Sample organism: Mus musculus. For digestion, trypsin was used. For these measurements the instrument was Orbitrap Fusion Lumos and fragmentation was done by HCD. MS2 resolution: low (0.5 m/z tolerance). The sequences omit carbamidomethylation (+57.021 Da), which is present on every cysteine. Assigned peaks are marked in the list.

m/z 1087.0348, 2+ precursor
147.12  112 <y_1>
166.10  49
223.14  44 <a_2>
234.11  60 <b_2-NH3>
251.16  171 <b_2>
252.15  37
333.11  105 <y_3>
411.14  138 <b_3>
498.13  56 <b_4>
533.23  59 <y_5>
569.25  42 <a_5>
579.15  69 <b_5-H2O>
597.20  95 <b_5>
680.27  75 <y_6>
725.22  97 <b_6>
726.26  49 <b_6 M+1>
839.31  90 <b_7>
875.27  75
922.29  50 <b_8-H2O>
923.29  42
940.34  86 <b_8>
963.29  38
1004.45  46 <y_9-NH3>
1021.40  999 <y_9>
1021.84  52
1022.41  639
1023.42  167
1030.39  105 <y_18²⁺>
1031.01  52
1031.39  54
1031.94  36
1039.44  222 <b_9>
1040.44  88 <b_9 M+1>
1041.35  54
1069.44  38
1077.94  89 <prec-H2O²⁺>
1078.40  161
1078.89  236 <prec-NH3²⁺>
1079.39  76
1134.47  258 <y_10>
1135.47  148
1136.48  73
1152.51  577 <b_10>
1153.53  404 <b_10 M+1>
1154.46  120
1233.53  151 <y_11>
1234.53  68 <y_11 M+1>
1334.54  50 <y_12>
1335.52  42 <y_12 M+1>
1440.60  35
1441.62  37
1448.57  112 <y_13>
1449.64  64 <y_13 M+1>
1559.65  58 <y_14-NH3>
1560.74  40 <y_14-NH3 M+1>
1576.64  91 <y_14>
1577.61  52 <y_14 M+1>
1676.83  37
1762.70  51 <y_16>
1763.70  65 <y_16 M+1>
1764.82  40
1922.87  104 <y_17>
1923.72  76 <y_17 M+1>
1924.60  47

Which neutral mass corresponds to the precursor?
Applying (m/z − 1.00728) × 2 yields 2172.055 Da.

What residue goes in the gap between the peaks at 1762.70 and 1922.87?
The residue mass of cysteine (C) with carbamidomethylation is 160.03, which matches the gap of 160.17.

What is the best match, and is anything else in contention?
IHCSVQNTVIPEDFSIADK - 0.99

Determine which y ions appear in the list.
y1, y3, y5, y6, y9, y10, y11, y12, y13, y14, y16, y17 and y18.